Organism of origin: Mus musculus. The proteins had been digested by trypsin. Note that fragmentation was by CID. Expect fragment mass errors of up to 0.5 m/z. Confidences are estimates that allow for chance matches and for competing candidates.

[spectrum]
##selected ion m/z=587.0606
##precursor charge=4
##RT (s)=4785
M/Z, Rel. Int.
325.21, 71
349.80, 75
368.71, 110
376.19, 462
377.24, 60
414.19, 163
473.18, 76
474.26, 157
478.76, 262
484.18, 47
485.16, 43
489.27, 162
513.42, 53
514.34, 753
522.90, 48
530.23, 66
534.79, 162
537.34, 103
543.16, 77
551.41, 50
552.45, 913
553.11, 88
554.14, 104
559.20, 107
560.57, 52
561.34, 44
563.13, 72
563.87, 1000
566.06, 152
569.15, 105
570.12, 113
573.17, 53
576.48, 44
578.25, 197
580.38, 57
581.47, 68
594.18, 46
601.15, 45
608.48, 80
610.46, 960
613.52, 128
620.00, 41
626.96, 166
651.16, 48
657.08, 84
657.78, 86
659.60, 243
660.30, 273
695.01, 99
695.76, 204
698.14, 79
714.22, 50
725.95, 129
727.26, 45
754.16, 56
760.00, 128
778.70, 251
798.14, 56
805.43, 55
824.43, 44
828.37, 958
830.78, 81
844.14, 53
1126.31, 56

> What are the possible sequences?
(+229.16)-ASPAAAEEAVPEWASC(+57.02)LK(+229.16)
Certainty: confident, 99%

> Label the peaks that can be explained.
  563.87 b10^2
  610.46 y8^2
  514.34 b9^2
  376.19 y1
  660.30 y9^2
  695.76 y10^2
  489.27 y2
  760.00 y11^2
  368.71 y4^2
  325.21 y3^2
  377.24 y1 M+1
  805.43 b14^2
  824.43 y12^2

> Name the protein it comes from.
Synaptopodin (Synpo, Q8CC35), residues 671 to 688.